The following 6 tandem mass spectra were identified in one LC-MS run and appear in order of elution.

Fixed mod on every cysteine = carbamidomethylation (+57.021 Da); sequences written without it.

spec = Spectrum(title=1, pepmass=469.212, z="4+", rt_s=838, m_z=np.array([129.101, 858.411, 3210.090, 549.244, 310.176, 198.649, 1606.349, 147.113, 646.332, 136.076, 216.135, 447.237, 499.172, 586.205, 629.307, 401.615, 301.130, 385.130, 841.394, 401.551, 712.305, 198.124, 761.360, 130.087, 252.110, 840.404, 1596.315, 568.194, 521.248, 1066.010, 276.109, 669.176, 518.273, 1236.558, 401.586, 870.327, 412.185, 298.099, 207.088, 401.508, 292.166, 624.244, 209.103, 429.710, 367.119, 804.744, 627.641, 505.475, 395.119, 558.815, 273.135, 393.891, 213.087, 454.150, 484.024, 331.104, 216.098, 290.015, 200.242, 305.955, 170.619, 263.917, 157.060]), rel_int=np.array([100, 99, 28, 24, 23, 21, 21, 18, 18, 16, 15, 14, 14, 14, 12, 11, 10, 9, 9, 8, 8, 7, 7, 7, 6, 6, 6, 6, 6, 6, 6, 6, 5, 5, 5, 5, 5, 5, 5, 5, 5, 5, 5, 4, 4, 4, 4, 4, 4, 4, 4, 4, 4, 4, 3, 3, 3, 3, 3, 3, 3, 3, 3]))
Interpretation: SCHNSSQSKPDQAHYK
ID confidence: very high, 99%
Chemical formula: C76H116N26O28S
Monoisotopic mass: 1872.8173 Da
Intensity explained: 55%
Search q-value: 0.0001
Peaks accounted for: 130.087 -> y1-NH3; 136.076 -> immonium Y; 147.113 -> y1; 198.124 -> int(SK-H2O); 209.103 -> int(AH); 213.087 -> int(PD); 216.098 -> int(SQ); 216.135 -> int(SK); 252.110 -> int(HN); 273.135 -> int(HY-CO); 292.166 -> y2-H2O; 298.099 -> int(CH); 301.130 -> int(HY); 310.176 -> y2; 367.119 -> b3-H2O; 385.130 -> b3; 412.185 -> int(PDQA); 429.710 -> y7(2+); 447.237 -> y3; 499.172 -> b4; 518.273 -> y4; 549.244 -> int(PDQAH); 568.194 -> b5-H2O; 586.205 -> b5; 629.307 -> y5-NH3; 646.332 -> y5; 712.305 -> int(PDQAHY); 761.360 -> y6; 840.404 -> y7-H2O; 858.411 -> y7

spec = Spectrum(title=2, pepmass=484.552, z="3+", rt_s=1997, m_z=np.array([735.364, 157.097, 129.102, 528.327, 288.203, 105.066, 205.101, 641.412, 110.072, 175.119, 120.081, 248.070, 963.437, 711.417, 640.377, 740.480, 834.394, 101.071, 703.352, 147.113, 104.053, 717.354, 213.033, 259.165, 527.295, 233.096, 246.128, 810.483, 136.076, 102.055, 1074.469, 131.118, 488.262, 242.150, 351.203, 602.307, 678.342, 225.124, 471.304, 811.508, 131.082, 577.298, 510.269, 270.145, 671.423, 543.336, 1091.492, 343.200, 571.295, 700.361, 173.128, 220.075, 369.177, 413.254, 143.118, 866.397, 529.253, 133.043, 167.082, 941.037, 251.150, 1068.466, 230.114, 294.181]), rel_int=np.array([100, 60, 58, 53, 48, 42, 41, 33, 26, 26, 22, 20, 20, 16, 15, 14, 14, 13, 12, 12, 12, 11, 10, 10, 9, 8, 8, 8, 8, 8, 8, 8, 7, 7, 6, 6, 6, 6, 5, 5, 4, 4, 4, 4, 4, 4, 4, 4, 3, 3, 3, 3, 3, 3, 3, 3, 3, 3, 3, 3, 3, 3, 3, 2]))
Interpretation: SCIQEMTNHGFK
ID confidence: very high, 99%
Chemical formula: C60H94N18O20S2
Monoisotopic mass: 1450.6333 Da
Intensity explained: 29%
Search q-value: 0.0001
Peaks accounted for: 101.071 -> immonium Q; 102.055 -> immonium E; 104.053 -> immonium M; 110.072 -> immonium H; 120.081 -> immonium F; 129.102 -> y1-H2O; 133.043 -> immonium C(cam); 147.113 -> y1; 220.075 -> a2; 248.070 -> b2; 294.181 -> y2; 351.203 -> y3; 488.262 -> y4; 602.307 -> y5; 703.352 -> y6; 834.394 -> y7; 963.437 -> y8; 1074.469 -> y9-NH3; 1091.492 -> y9
Another precursor seems to contribute: KANVNLAVLGAKPR, charge 3, m/z 484.30; its peaks: 175.119 -> y1; 413.254 -> b4; 471.304 -> y4; 527.295 -> b5; 528.327 -> y5; 640.377 -> b6; 641.412 -> y6; 711.417 -> b7; 740.480 -> y7; 810.483 -> b8

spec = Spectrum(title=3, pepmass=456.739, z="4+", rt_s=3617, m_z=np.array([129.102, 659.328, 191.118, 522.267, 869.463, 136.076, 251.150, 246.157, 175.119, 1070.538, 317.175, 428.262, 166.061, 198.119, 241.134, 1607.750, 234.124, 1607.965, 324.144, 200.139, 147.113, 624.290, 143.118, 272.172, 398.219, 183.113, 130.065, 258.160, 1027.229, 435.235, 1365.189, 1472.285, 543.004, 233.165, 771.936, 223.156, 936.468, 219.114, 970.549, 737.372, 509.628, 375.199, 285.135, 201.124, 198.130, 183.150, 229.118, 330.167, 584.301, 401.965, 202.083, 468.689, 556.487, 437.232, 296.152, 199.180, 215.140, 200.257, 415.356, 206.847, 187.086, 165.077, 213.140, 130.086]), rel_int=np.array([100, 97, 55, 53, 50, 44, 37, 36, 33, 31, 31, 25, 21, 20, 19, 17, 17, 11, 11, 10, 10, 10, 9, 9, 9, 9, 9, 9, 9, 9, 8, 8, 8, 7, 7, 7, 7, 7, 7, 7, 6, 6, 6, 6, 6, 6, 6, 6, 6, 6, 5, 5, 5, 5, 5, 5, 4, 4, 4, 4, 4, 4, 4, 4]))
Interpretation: AFIHWVSNPLHFEAR
ID confidence: very high, 99%
Chemical formula: C87H122N24O20
Monoisotopic mass: 1822.9267 Da
Intensity explained: 40%
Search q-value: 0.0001
Peaks accounted for: 175.119 -> y1; 191.118 -> a2; 219.114 -> b2; 246.157 -> y2; 330.167 -> y5(2+); 375.199 -> y3; 398.219 -> int(FIH); 435.235 -> y7(2+); 437.232 -> int(IHW); 522.267 -> y4; 584.301 -> int(FIHW); 659.328 -> y5; 869.463 -> y7; 1070.538 -> y9

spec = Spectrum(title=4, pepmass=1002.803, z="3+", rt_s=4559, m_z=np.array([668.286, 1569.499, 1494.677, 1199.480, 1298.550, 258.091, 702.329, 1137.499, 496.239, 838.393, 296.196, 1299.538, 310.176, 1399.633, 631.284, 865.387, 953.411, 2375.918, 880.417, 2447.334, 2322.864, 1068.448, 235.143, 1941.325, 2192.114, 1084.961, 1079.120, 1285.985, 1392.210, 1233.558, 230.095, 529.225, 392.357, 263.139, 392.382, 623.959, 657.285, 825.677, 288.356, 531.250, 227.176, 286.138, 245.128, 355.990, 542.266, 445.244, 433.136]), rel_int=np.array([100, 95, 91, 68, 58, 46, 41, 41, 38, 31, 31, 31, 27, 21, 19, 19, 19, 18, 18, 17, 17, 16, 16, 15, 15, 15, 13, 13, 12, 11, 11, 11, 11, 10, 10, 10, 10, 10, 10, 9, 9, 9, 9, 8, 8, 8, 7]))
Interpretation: VYPCPYLAYSNALPVVMDDAVGDGEYK
ID confidence: high, 90%
Chemical formula: C136H200N30O43S2
Monoisotopic mass: 3005.3827 Da
Intensity explained: 59%
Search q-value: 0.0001
Peaks accounted for: 230.095 -> int(PC-CO); 235.143 -> a2; 245.128 -> b2-H2O; 258.091 -> int(PC); 263.139 -> b2; 286.138 -> int(DAV); 296.196 -> int(PVV); 310.176 -> y2; 433.136 -> int(MDDA); 445.244 -> int(PYLA); 496.239 -> y4; 542.266 -> int(PVVMD); 668.286 -> y6; 702.329 -> int(PCPYLA); 838.393 -> y8; 953.411 -> y9; 1068.448 -> y10; 1199.480 -> y11; 1298.550 -> y12; 1399.633 -> b12; 1494.677 -> y14

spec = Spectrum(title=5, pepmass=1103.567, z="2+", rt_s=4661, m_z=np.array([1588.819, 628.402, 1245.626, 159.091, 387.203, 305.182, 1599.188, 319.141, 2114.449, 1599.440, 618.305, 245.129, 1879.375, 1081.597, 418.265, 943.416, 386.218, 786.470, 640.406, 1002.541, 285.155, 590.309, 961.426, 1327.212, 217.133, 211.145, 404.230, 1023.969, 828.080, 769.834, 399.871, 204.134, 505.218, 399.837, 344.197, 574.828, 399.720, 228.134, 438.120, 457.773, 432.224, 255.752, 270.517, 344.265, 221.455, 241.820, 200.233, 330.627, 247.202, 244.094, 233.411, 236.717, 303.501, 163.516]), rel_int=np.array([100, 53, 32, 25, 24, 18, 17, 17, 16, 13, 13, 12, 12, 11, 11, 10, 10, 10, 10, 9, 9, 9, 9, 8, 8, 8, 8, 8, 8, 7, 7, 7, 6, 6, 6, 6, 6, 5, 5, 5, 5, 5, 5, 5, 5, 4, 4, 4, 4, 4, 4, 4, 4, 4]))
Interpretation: LNGFWPFVNEESGTPLLTGK
ID confidence: very high, 99%
Chemical formula: C103H152N24O30
Monoisotopic mass: 2205.1106 Da
Intensity explained: 60%
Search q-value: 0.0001
Peaks accounted for: 159.091 -> immonium W; 204.134 -> y2; 211.145 -> int(PL); 217.133 -> int(PF-CO); 228.134 -> b2; 244.094 -> int(NE); 245.129 -> int(PF); 285.155 -> b3; 305.182 -> y3; 319.141 -> int(NGF); 344.197 -> int(PFV); 404.230 -> a4; 418.265 -> y4; 432.224 -> b4; 505.218 -> int(NGFW); 590.309 -> a5; 618.305 -> b5; 628.402 -> y6; 786.470 -> y8; 1002.541 -> y10; 1245.626 -> y12; 1588.819 -> y15

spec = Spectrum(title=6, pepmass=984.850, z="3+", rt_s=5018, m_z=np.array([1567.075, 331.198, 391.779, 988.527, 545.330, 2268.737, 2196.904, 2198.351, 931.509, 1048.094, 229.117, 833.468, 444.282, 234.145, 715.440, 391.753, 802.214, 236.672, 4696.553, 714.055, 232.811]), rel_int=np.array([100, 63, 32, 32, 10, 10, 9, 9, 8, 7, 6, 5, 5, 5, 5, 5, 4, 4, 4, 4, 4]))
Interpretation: VHNQIQLGDEVTAFVEAIGTDGITLPSK
ID confidence: high, 90%
Chemical formula: C130H210N34O44
Monoisotopic mass: 2951.5240 Da
Intensity explained: 40%
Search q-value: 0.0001
Peaks accounted for: 234.145 -> y2; 331.198 -> y3; 444.282 -> y4; 545.330 -> y5; 715.440 -> y7; 833.468 -> b7; 931.509 -> y9; 988.527 -> y10

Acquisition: This one is from Schistosoma mansoni. The sample: material: esophageal fragment; time: adult, 45 days after mouse infection. The proteins were cleaved with trypsin.